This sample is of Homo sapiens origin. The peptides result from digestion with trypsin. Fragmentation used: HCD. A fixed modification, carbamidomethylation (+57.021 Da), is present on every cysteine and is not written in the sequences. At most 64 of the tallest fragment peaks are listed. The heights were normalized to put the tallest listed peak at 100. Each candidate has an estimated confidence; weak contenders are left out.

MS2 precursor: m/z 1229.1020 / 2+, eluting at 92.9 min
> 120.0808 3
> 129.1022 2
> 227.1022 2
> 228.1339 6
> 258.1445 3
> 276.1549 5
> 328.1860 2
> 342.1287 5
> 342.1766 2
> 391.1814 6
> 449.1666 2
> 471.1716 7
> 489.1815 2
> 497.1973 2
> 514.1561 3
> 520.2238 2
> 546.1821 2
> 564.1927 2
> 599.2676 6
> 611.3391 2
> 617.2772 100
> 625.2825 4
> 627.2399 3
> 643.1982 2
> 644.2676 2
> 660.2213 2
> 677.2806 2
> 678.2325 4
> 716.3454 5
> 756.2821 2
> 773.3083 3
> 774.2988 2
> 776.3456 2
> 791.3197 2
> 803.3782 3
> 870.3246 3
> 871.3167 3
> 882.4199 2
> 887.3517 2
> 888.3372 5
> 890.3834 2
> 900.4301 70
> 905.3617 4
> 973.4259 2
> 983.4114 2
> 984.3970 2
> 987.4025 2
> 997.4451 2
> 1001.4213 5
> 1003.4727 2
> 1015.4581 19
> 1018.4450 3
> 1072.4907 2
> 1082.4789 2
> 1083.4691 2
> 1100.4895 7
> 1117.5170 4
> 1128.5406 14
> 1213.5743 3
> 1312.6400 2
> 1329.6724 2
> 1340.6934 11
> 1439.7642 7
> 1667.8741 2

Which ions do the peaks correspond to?
y5+ = 617.2772, y8+ = 900.4301, y9+ = 1015.4581, y10+ = 1128.5406, y12+ = 1340.6934, PEDE internal = 471.1716, y13+ = 1439.7642, b10-NH3+ = 1100.4895, y5-H2O+ = 599.2676, b2+ = 228.1339, y3+ = 391.1814, y2+ = 276.1549, y6+ = 716.3454, b9-NH3+ = 1001.4213, PED internal = 342.1287, b8-NH3+ = 888.3372, b10+ = 1117.5170, b8+ = 905.3617, PSVPED internal = 625.2825, b7-NH3+ = 773.3083, y2-H2O+ = 258.1445, imm. F = 120.0808, y7+ = 803.3782, b9+ = 1018.4450, b11-NH3+ = 1213.5743, y8-H2O+ = 882.4199, b3+ = 342.1766, b12+ = 1329.6724, y15+ = 1667.8741, DIV internal = 328.1860, y1-H2O+ = 129.1022, b6-NH3+ = 644.2676, PE internal = 227.1022, b8-H2O+ = 887.3517, y9-H2O+ = 997.4451, N[Deamidated]GFE internal = 449.1666, y4+ = 520.2238, b12-NH3+ = 1312.6400, b5-NH3+ = 497.1973

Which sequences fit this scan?
LNNN[Deamidated]GFEDIVIVIDPSVPEDEK (confidence 95%)

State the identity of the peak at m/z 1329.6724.
The ion b12+ accounts for m/z 1329.6724: the first 12 residues (LNNNGFEDIVIV), charge 1+.